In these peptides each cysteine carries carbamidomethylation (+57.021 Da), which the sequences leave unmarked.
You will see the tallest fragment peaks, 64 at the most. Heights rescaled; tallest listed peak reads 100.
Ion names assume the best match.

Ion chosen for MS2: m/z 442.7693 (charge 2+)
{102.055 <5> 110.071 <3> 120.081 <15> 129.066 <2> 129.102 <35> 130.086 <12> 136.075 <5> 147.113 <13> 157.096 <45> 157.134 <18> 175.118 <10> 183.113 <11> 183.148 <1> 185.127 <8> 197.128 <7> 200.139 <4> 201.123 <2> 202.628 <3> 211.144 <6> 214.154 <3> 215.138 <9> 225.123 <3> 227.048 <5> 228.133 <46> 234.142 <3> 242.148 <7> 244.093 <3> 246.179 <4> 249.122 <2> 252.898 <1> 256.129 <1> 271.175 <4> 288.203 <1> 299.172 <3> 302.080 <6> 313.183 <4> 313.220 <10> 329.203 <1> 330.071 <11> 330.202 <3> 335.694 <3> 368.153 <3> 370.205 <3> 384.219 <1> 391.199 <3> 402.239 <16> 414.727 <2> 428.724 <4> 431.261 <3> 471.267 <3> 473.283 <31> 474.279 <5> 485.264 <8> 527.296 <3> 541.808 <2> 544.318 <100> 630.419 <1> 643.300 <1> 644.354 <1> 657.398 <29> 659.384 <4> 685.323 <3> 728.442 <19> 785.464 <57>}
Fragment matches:
175.12,y1+ +R
288.20,y2+ +I
402.24,y3+ +N
473.28,y4+ +A
544.32,y5+ +A
657.40,y6+ +I
329.20,y6++
728.44,y7+ +A
785.46,y8+ +G
157.10,b2+ +VG
228.13,b3+ +A
271.18,y2-NH3+
527.30,y5-NH3+
129.10,a2+
200.14,a3+
129.07,int. GA
157.13,int. AI-CO
185.13,int. AI
242.15,int. GAI
299.17,int. ANI
313.18,int. GAIA
370.21,int. IAAN
Likeliest peptide: VGAIAANIR (99%)
Elemental formula: C38H69N13O11
Monoisotopic mass: 883.5240 Da
Precursor mass error: +0.1 ppm
Bonds covered: 8 of 8
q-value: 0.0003
Source protein: Large ribosomal subunit protein uL6 (rplF, P46898)
Location: 142-150
Protein's organism: Bacillus subtilis

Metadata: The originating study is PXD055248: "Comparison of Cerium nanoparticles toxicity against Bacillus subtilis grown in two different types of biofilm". Source organism: Bacillus subtilis. Sample conditions: strain: NCIB3610. Enzyme: trypsin. Acquired on Q Exactive.